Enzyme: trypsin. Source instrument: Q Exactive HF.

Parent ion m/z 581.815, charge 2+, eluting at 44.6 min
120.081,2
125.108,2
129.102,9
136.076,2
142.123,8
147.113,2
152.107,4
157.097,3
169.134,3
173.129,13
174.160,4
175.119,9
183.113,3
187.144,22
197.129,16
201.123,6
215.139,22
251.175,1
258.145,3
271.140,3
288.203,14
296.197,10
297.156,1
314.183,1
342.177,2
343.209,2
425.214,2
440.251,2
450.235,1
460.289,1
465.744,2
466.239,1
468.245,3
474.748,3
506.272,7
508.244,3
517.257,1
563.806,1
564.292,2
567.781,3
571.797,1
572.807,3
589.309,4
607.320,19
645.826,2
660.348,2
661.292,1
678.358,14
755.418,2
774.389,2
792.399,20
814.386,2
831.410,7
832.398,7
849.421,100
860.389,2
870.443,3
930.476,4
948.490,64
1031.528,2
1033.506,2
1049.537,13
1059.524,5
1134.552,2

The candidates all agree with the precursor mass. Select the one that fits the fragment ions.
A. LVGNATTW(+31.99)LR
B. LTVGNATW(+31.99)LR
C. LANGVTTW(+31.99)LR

B, i.e. LTVGNATW(+31.99)LR. Matched fragment ions of the b and y series: 5 for A, 12 for B and 5 for C.

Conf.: highly likely, 90%
Peak labels: y1 +R = 175.119, y2 +L = 288.203, y3 +W(+31.99) = 506.272, y4 +T = 607.320, y5 +A = 678.358, y6 +N = 792.399, y7 +G = 849.421, y7^2 = 425.214, y8 +V = 948.490, y8^2 = 474.748, y9 +T = 1049.537, b2 +LT = 215.139, y4-18 = 589.309, y5-18 = 660.348, y6-18 = 774.389, y7-18 = 831.410, y7-17 = 832.398, y8-18 = 930.476, y8-18^2 = 465.744, y8-17^2 = 466.239, y9-18 = 1031.528, b2-18 = 197.129, b3-18 = 296.197, b5-17 = 468.245, a2 = 187.144, p-18^2 = 572.807, int. VG-28 = 129.102, int. VG = 157.097, int. TV-28 = 173.129, int. TV-18 = 183.113, int. TV = 201.123, int. TVG = 258.145, int. VGN = 271.140, int. VGNA = 342.177